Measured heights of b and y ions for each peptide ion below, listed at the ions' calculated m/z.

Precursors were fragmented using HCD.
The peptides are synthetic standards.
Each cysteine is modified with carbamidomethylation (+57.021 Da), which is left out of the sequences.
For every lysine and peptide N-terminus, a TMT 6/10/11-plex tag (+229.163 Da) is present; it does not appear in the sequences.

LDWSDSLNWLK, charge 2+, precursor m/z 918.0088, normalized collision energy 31
[
1. (343.25 32) <b1>
2. (376.28 81) <y1>
3. (458.28 100) <b2>
4. (489.36 34) <y2>
5. (644.36 15) <b3>
6. (675.44 24) <y3>
7. (731.39 13) <b4>
8. (789.48 26) <y4>
9. (846.42 93) <b5>
10. (902.57 12) <y5>
11. (933.45 8) <b6>
12. (989.60 77) <y6>
13. (1046.54 16) <b7>
14. (1104.63 12) <y7>
15. (1160.58 32) <b8>
16. (1191.66 21) <y8>
17. (1346.66 29) <b9>
18. (1377.74 64) <y9>
19. (1459.74 30) <b10>
20. (1492.76 26) <y10>
]

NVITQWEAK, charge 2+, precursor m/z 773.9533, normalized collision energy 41
[
1. (344.21 100) <b1>
2. (376.28 28) <y1>
3. (443.28 81) <b2>
4. (447.31 36) <y2>
5. (556.37 36) <b3>
6. (576.36 20) <y3>
7. (657.41 19) <b4>
8. (762.43 17) <y4>
9. (785.47 19) <b5>
10. (890.49 6) <y5>
11. (971.55 3) <b6>
12. (991.54 12) <y6>
13. (1100.59 6) <b7>
14. (1104.63 4) <y7>
15. (1171.63 2) <b8>
]

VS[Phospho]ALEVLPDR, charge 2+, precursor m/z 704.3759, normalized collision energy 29
[
1. (175.12 100) <y1>
2. (329.24 66) <b1>
3. (387.20 60) <y3>
4. (496.24 22) <b2>
5. (500.28 30) <y4>
6. (599.35 44) <y5>
7. (680.36 19) <b4>
8. (728.39 19) <y6>
9. (809.40 23) <b5>
10. (841.48 18) <y7>
11. (908.47 30) <b6>
12. (912.51 64) <y8>
13. (1021.55 42) <b7>
14. (1233.63 21) <b9>
]

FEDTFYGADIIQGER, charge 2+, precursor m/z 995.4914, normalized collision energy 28
[
1. (175.12 33) <y1>
2. (304.16 2) <y2>
3. (361.18 11) <y3>
4. (377.24 26) <b1>
5. (489.24 8) <y4>
6. (506.28 28) <b2>
7. (602.33 7) <y5>
8. (621.31 100) <b3>
9. (715.41 72) <y6>
10. (722.36 16) <b4>
11. (830.44 5) <y7>
12. (869.42 21) <b5>
13. (901.47 4) <y8>
14. (958.50 19) <y9>
15. (1032.49 15) <b6>
16. (1089.51 4) <b7>
17. (1121.56 12) <y10>
18. (1160.55 5) <b8>
19. (1268.63 6) <y11>
20. (1275.57 27) <b9>
21. (1369.67 25) <y12>
22. (1388.66 5) <b10>
23. (1484.70 5) <y13>
24. (1501.74 5) <b11>
25. (1613.74 3) <y14>
26. (1815.86 1) <b14>
]